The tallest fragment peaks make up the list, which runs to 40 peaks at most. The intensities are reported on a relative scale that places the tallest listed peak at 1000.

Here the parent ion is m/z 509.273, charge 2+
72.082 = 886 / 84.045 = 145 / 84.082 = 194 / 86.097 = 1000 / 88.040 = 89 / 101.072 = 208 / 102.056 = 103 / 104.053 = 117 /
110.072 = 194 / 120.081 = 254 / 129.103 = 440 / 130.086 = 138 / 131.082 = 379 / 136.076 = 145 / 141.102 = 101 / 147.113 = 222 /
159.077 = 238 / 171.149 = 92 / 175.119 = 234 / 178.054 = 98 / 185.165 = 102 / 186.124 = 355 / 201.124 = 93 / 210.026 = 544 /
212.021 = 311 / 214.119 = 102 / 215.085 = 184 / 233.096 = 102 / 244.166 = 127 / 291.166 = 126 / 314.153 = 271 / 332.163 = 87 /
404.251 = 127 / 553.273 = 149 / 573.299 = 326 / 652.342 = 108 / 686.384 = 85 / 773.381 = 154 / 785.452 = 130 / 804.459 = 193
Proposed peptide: ASGGPLMIGSK
Confidence in the match: 0.85
Next best: MTVIPEATR (0.05)
Modified residues: none; Monoisotopic mass: 1016.5325 Da; Intensity explained: 33%; Order taken from the database: A1-S2, G3-M7, G9-S10
Ion assignments for the first candidate: y1 +K at 147.113, y3 +GS at 291.166, y4 +I at 404.251, b2 +AS at 159.077, y1-H2O at 129.103, y1-NH3 at 130.086, a2 at 131.082, immonium K-NH3 at 84.082, immonium L/I at 86.097, immonium M at 104.053

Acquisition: The sample was digested using trypsin. Spectra were acquired on Q Exactive.